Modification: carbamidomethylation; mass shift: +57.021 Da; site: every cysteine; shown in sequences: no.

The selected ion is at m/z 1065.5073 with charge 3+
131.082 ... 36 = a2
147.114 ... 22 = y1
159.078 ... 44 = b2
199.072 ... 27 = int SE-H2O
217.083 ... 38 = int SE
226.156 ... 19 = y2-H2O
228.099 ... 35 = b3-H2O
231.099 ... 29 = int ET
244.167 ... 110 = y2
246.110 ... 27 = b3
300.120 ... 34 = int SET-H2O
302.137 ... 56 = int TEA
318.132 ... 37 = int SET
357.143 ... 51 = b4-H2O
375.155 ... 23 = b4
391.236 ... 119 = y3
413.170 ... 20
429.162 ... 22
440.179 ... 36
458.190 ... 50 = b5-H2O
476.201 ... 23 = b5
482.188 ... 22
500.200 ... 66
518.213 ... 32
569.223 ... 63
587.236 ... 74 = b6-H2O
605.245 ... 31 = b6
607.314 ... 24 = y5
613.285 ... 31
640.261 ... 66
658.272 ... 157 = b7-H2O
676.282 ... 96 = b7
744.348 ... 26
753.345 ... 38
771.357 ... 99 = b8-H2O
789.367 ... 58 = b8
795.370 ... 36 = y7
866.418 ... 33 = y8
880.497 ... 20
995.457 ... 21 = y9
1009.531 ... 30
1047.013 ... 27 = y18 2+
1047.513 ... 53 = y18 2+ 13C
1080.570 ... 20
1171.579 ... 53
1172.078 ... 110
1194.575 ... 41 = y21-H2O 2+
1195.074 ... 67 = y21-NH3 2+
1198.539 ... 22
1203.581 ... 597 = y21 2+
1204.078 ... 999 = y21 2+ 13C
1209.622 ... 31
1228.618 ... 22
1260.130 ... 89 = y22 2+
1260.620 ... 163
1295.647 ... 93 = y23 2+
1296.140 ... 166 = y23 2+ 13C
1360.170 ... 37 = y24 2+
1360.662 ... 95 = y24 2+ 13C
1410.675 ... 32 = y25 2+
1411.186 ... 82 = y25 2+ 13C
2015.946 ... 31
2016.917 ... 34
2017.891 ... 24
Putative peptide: SASETEALPSETRPLVEAEW[Oxidation]EAGMTDFPK
Estimated confidence: fair
Other contenders: SASETEALPSETRPLVEAEWEAGM[Oxidation]TDFPK, speculative; SASETEALPSETRP[Oxidation]LVEAEWEAGMTDFPK, speculative
The peaks do not settle the modification site.
Protein: Probable methyltransferase-like protein 25 (METTL25, Q8N6Q8); Organism: Homo sapiens

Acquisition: The biological source of the sample is Homo sapiens. The digestion used trypsin. The data were collected using HCD fragmentation.